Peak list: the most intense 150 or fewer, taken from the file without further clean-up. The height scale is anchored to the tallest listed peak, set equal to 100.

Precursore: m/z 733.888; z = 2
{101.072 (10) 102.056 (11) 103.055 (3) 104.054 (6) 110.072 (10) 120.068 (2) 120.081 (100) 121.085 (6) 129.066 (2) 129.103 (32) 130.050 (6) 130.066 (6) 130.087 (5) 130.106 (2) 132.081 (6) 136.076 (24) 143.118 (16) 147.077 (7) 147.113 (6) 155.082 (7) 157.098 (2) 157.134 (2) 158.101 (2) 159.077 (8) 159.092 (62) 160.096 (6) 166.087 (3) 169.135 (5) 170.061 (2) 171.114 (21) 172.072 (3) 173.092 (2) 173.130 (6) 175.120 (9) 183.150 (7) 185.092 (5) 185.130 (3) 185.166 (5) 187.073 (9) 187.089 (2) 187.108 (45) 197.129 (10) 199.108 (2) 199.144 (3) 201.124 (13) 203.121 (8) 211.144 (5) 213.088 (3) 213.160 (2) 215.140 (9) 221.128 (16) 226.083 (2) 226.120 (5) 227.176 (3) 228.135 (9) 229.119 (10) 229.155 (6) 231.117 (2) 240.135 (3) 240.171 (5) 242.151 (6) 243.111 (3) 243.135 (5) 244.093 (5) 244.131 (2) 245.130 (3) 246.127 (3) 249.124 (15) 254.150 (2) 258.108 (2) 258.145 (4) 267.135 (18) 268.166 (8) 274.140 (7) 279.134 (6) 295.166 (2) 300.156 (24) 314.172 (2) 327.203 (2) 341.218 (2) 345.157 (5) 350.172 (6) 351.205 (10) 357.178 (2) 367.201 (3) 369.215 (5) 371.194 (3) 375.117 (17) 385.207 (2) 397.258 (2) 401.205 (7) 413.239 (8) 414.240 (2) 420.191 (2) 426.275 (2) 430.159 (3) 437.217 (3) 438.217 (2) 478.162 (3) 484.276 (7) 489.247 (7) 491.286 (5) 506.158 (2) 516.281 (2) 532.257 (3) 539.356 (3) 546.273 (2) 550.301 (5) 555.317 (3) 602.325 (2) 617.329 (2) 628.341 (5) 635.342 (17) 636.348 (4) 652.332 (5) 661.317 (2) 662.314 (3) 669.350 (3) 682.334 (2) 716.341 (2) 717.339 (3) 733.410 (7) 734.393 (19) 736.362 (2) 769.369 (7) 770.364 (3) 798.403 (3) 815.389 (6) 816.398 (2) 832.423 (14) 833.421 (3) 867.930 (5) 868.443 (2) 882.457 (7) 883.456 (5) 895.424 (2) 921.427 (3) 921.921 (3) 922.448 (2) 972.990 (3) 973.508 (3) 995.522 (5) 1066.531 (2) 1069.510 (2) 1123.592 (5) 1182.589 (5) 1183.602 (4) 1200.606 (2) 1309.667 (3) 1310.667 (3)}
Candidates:
#1 AVELAANYPGITFT, probability 99%
Intensity explained: 34%; Bonds covered: 9 of 13; Protein: transketolase (NEMVEDRAFT_v1g87200, A7RMW9); Residues whose order the peaks leave open: A1-V2, P9-T12
Fragment matches:
  120.08 imm F
  300.16 b3
  136.08 imm Y
  171.11 b2
  267.14 y2
  635.34 y6
  143.12 a2
  249.12 y2-H2O
  832.42 b8
  102.06 y1-H2O
  268.17 PGI internal
  413.24 b4
  484.28 b5
  350.17 y3-H2O
  121.09 imm F iso1
  815.39 b8-NH3
  369.22 PGIT internal
  652.33 b7-NH3
  636.35 y6 iso1
  798.40 y7
  833.42 b8 iso1
  555.32 b6
  895.42 y8-NH3
  516.28 PGITF internal
  617.33 y6-H2O
  414.24 b4 iso1
  385.21 ELAA internal
  314.17 ELA internal
  120.07 y1
  816.40 b8-NH3 iso1
  420.19 AANY internal

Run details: The sample was prepared from Nematostella vectensis. Sample details: material: whole polyps (3 females pooled); strain: North Carolina population; treatment: control (20 °C, normal conditions). Cleaved with trypsin. MS/MS on Q Exactive, fragmentation by HCD.